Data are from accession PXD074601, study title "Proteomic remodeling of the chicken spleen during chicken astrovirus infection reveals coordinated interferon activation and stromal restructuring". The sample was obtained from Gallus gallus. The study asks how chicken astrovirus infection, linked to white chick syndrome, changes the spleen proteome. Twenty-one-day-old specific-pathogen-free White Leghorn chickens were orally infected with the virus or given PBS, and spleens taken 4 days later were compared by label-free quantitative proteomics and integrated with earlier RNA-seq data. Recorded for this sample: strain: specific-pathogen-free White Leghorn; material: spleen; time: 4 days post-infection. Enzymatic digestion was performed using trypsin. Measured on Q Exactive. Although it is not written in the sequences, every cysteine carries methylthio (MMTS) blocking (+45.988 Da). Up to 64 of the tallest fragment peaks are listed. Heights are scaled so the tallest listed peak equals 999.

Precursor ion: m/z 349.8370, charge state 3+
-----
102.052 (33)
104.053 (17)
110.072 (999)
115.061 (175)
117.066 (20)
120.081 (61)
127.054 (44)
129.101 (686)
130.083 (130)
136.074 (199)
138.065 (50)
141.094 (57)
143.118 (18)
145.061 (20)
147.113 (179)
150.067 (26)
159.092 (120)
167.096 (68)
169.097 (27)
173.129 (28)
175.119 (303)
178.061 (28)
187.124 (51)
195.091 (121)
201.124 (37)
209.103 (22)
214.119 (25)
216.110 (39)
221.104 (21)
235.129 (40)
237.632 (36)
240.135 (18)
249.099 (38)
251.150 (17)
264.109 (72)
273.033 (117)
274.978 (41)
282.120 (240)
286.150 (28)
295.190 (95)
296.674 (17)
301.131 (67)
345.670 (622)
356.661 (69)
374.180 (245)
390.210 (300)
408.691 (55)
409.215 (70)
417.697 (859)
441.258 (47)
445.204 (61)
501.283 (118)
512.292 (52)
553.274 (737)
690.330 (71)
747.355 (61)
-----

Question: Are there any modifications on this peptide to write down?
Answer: None.

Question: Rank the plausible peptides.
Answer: GGVSGHYSQR (prob. 0.99)

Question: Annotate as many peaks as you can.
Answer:
- y1, 175.119
- y3, 390.210
- y4, 553.274
- y5, 690.330
- y5++, 345.670
- y6, 747.355
- y6++, 374.180
- y7++, 417.697
- b3, 214.119
- y2-NH3, 286.150
- y7-H2O++, 408.691
- SG-CO internal, 117.066
- SG internal, 145.061
- SGH-H2O internal, 264.109
- SGH internal, 282.120
- HY internal, 301.131
- immonium H, 110.072
- immonium Y, 136.074

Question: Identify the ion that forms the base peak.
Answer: The ion observed at m/z 110.072 is immonium H. It represents the immonium ion of histidine.

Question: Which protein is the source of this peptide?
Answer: Integrin subunit alpha D (ITGAD, A0A8V0Z045), residues 709 to 718.

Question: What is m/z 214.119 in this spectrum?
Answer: The peak at m/z 214.119 comes from b3, that is, the first 3 residues (GGV), charge 1+.